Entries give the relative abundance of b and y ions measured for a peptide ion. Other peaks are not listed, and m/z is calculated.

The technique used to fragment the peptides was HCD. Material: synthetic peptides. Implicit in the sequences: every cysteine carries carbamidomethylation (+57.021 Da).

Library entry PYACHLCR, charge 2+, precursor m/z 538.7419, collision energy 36
1. 175.119 | 15 [y1]
2. 261.123 | 29 [b2]
3. 293.150 | 9 [y4^2]
4. 332.160 | 11 [b3]
5. 335.150 | 13 [y2]
6. 373.165 | 15 [y5^2]
7. 408.684 | 12 [y6^2]
8. 448.234 | 18 [y3]
9. 490.215 | 17 [y7^2]
10. 492.191 | 2 [b4]
11. 585.293 | 32 [y4]
12. 629.250 | 2 [b5]
13. 745.323 | 41 [y5]
14. 816.360 | 100 [y6]
15. 979.424 | 63 [y7]

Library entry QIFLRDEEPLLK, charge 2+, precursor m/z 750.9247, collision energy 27
1. 147.113 | 71 [y1]
2. 242.150 | 17 [b2]
3. 260.197 | 83 [y2]
4. 373.281 | 6 [y3]
5. 389.218 | 5 [b3]
6. 451.740 | 2 [b7^2]
7. 470.334 | 100 [y4]
8. 502.302 | 1 [b4]
9. 516.261 | 16 [b8^2]
10. 564.788 | 64 [b9^2]
11. 599.376 | 15 [y5]
12. 621.330 | 35 [b10^2]
13. 630.353 | 8 [y10^2]
14. 658.404 | 6 [b5]
15. 677.872 | 14 [b11^2]
16. 686.895 | 4 [y11^2]
17. 728.419 | 16 [y6]
18. 773.430 | 18 [b6]
19. 843.446 | 6 [y7]
20. 902.473 | 18 [b7]
21. 999.547 | 4 [y8]
22. 1031.516 | 91 [b8]
23. 1112.631 | 3 [y9]
24. 1128.568 | 2 [b9]
25. 1241.652 | 67 [b10]
26. 1259.699 | 15 [y10]
27. 1354.737 | 43 [b11]
28. 1372.783 | 5 [y11]

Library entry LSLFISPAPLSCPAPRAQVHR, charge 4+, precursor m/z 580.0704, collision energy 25
1. 175.119 | 6 [y1]
2. 201.123 | 15 [b2]
3. 314.207 | 3 [b3]
4. 397.877 | 2 [y10^3]
5. 461.276 | 11 [b4]
6. 496.933 | 92 [y13^3]
7. 516.297 | 40 [y9^2]
8. 520.612 | 2 [y14^3]
9. 552.963 | 18 [y15^3]
10. 574.360 | 3 [b5]
11. 581.974 | 19 [y16^3]
12. 596.312 | 11 [y10^2]
13. 639.828 | 44 [y11^2]
14. 661.392 | 9 [b6]
15. 696.370 | 16 [y12^2]
16. 735.397 | 3 [y20^3]
17. 744.896 | 100 [y13^2]
18. 758.445 | 4 [b7]
19. 780.415 | 8 [y14^2]
20. 828.941 | 15 [y15^2]
21. 872.457 | 9 [y16^2]
22. 928.999 | 3 [y17^2]

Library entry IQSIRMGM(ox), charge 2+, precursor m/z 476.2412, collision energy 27
1. 166.053 | 31 [y1]
2. 223.075 | 3 [y2]
3. 242.150 | 24 [b2]
4. 312.154 | 1 [y5^2]
5. 329.182 | 3 [b3]
6. 354.115 | 3 [y3]
7. 419.699 | 6 [y7^2]
8. 510.216 | 6 [y4]
9. 598.367 | 2 [b5]
10. 623.300 | 8 [y5]
11. 710.332 | 100 [y6]
12. 729.408 | 1 [b6]
13. 786.429 | 3 [b7]
14. 838.391 | 17 [y7]

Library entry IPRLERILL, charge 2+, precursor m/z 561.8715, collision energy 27
1. 132.102 | 13 [y1]
2. 245.186 | 5 [y2]
3. 367.245 | 7 [b3]
4. 383.240 | 12 [b6^2]
5. 439.782 | 7 [b7^2]
6. 456.803 | 14 [y7^2]
7. 496.324 | 22 [b8^2]
8. 505.329 | 100 [y8^2]
9. 514.371 | 6 [y4]
10. 609.372 | 7 [b5]
11. 756.498 | 7 [y6]

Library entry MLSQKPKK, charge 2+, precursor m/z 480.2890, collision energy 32
1. 147.113 | 100 [y1]
2. 245.132 | 45 [b2]
3. 372.261 | 32 [y3]
4. 715.446 | 80 [y6]
5. 828.530 | 31 [y7]

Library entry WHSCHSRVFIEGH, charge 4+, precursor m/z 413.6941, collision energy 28
1. 156.077 | 100 [y1]
2. 213.098 | 43 [y2]
3. 342.141 | 28 [y3]
4. 361.189 | 14 [y9^3]
5. 411.178 | 6 [b3]
6. 414.533 | 5 [y10^3]
7. 437.545 | 5 [b10^3]
8. 443.544 | 10 [y11^3]
9. 455.225 | 13 [y4]
10. 472.751 | 51 [y8^2]
11. 489.230 | 71 [y12^3]
12. 525.738 | 7 [b8^2]
13. 541.281 | 22 [y9^2]
14. 599.272 | 10 [b9^2]
15. 655.814 | 18 [b10^2]
16. 664.812 | 20 [y11^2]

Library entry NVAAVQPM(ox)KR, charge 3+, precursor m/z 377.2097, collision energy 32
1. 175.119 | 43 [y1]
2. 214.119 | 13 [b2]
3. 274.155 | 11 [y4^2]
4. 285.156 | 4 [b3]
5. 303.214 | 12 [y2]
6. 387.718 | 8 [y6^2]
7. 423.237 | 12 [y7^2]
8. 450.249 | 5 [y3]
9. 458.755 | 9 [y8^2]
10. 547.302 | 100 [y4]
11. 675.361 | 27 [y5]
12. 774.429 | 10 [y6]
13. 845.466 | 2 [y7]

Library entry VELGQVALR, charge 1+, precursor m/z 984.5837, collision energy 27
1. 175.119 | 43 [y1]
2. 288.203 | 4 [y2]
3. 458.309 | 6 [y4]
4. 527.282 | 17 [b5]
5. 626.351 | 22 [b6]
6. 697.388 | 11 [b7]
7. 756.473 | 100 [y7]
8. 810.472 | 8 [b8]

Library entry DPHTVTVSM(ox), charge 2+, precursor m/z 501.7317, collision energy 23
1. 166.053 | 63 [y1]
2. 213.087 | 1 [b2]
3. 253.085 | 100 [y2]
4. 326.158 | 1 [b6^2]
5. 350.146 | 2 [b3]
6. 352.154 | 8 [y3]
7. 375.693 | 1 [b7^2]
8. 395.692 | 3 [y7^2]
9. 444.218 | 8 [y8^2]
10. 451.194 | 3 [b4]
11. 453.201 | 6 [y4]
12. 550.262 | 9 [b5]
13. 651.310 | 13 [b6]
14. 653.317 | 1 [y6]
15. 750.378 | 26 [b7]
16. 790.376 | 1 [y7]
17. 837.410 | 30 [b8]

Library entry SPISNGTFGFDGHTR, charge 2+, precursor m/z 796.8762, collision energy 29
1. 175.119 | 14 [y1]
2. 185.092 | 44 [b2]
3. 276.167 | 10 [y2]
4. 298.176 | 34 [b3]
5. 385.208 | 18 [b4]
6. 413.226 | 5 [y3]
7. 470.247 | 53 [y4]
8. 499.251 | 9 [b5]
9. 547.754 | 5 [y10^2]
10. 585.274 | 12 [y5]
11. 648.292 | 19 [y12^2]
12. 704.834 | 12 [y13^2]
13. 732.342 | 17 [y6]
14. 753.360 | 22 [y14^2]
15. 789.364 | 48 [y7]
16. 936.432 | 40 [y8]
17. 1037.480 | 27 [y9]
18. 1094.501 | 52 [y10]
19. 1208.544 | 39 [y11]
20. 1295.576 | 100 [y12]
21. 1408.660 | 27 [y13]